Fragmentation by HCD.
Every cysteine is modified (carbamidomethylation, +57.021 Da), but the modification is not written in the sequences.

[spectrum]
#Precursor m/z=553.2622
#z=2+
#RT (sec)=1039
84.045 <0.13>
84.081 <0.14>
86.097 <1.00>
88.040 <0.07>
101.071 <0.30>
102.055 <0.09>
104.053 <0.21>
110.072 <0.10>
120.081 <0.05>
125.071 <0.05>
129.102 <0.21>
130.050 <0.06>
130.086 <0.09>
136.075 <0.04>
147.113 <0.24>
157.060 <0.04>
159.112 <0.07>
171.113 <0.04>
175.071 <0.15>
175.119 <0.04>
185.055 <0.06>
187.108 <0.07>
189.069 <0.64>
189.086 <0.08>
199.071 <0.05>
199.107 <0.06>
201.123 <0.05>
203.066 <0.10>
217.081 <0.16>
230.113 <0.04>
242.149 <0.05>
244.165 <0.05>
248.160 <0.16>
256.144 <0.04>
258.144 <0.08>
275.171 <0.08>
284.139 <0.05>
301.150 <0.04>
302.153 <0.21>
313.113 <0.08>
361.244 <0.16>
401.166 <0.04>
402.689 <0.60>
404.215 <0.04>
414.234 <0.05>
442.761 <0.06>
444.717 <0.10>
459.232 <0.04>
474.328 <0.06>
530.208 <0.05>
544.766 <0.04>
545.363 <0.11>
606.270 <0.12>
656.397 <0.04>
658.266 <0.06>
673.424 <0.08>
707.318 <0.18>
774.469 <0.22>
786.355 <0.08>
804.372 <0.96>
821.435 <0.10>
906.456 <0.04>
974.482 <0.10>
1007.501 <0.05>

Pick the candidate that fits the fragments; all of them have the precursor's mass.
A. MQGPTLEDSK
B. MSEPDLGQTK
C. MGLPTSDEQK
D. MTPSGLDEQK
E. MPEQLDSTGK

C, peptide MGLPTSDEQK.

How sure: 0.99
Fragment matches: 147.113 (y1 +K), 275.171 (y2 +Q), 404.215 (y3 +E), 606.270 (y5 +SD), 707.318 (y6 +T), 804.372 (y7 +P), 402.689 (y7²⁺), 459.232 (y8²⁺ +L), 974.482 (y9 +G), 189.069 (b2 +MG), 302.153 (b3 +L), 129.102 (y1-H2O), 130.086 (y1-NH3), 258.144 (y2-NH3), 786.355 (y7-H2O), 284.139 (b3-H2O), 171.113 (internal GL), 175.071 (internal SD-CO), 185.055 (internal SD-H2O), 189.086 (internal TS), 199.107 (internal PT), 203.066 (internal SD), 401.166 (internal PTSD), 530.208 (internal PTSDE), 658.266 (internal PTSDEQ), 84.045 (imm(E-H2O)), 84.081 (imm(K-NH3)), 86.097 (imm(L/I)), 88.040 (imm(D)), 101.071 (imm(Q)), 102.055 (imm(E)), 104.053 (imm(M))